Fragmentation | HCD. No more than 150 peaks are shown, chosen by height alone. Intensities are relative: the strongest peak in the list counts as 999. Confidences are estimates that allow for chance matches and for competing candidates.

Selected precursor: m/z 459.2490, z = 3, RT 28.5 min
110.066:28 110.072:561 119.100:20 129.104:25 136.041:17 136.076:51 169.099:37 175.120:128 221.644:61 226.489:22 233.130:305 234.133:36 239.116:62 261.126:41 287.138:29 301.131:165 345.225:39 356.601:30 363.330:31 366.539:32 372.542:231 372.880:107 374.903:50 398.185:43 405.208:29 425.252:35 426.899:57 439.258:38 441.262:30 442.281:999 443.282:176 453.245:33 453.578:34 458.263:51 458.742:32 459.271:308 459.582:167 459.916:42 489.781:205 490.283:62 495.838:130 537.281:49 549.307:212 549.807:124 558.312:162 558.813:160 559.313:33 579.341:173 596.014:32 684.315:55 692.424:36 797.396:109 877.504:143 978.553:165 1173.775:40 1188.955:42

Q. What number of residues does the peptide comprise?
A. Number of residues: 12.

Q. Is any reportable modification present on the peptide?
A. No modifications to list.

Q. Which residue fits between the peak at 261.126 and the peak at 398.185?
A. The gap comes to 137.059. The residue that fits is histidine (H), residue mass 137.059.

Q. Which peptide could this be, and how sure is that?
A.
#1 PYHTGQLHPAVR (prob. 0.99)

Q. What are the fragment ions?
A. 110.072 Imm-H, 136.076 Imm-Y, 169.099 int. PA, 175.120 y1, 221.644 y4²⁺, 233.130 a2, 234.133 a2 isotope, 239.116 int. HT, 261.126 b2, 287.138 int. TGQ, 301.131 int. YH, 345.225 y3, 372.542 y10³⁺, 372.880 y10³⁺ isotope, 398.185 b3, 425.252 y4-NH3, 426.899 y11³⁺, 439.258 y8²⁺, 442.281 y4, 443.282 y4 isotope, 453.245 precursor-H2O³⁺, 453.578 precursor-NH3³⁺, 489.781 y9²⁺, 490.283 y9²⁺ isotope, 549.307 y10-H2O²⁺, 549.807 y10-H2O²⁺ isotope, 558.312 y10²⁺, 558.813 y10²⁺ isotope, 559.313 y10²⁺ 2nd isotope, 579.341 y5, 684.315 b6, 692.424 y6, 797.396 b7, 877.504 y8, 978.553 y9